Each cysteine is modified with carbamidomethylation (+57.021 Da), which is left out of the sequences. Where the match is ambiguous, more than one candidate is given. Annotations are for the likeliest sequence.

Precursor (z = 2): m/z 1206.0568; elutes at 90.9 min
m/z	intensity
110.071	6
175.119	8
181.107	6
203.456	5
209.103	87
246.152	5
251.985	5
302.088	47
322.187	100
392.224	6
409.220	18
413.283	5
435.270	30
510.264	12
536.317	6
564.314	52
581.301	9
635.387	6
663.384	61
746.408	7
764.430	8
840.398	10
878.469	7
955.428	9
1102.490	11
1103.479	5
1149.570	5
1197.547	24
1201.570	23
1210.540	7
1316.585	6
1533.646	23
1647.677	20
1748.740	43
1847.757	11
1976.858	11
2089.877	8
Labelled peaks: 175.119: y1 +R; 246.152: y2 +A; 409.220: y3 +Y; 510.264: y4 +T; 581.301: y5 +A; 840.398: y7 +CV; 955.428: y8 +D; 1102.490: y9 +F; 1201.570: y10 +V; 1316.585: y11 +D; 1533.646: y13 +GC; 1647.677: y14 +N; 1748.740: y15 +T; 1976.858: y17 +EV; 209.103: b2 +AH; 322.187: b3 +I; 435.270: b4 +L; 564.314: b5 +E; 663.384: b6 +V; 764.430: b7 +T; 878.469: b8 +N; 1210.540: b11 +GCD; 746.408: b7-H2O; 181.107: a2; 536.317: a5; 635.387: a6; 1197.547: precursor-NH3^2+; 110.071: imm(H)
Proposed sequence: AHILEVTNGCDVFDCVATYAR (confidence 99%)
Mods: only the fixed ones | Molecular formula: C103H159N29O34S2 | Error: -2.3 ppm | Cleavages seen: 17 of 20 | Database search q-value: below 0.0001 | Precursor neutral mass: 2410.099 Da

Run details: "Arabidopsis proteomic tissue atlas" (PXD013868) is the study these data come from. The sample derives from Arabidopsis thaliana. Tissues homogenized, trypsin digested; full proteome fractionated by hydrophilic strong anion exchange (24 fractions), phosphopeptides IMAC-enriched and basic RP fractionated; native SEC (Superose 6, 80 fractions); DDA on Q Exactive HF. The sample: strain: Columbia-0; genotype: wild type. The sample was digested using trypsin. The mass spectrometer used was Q Exactive HF, with HCD as the fragmentation method.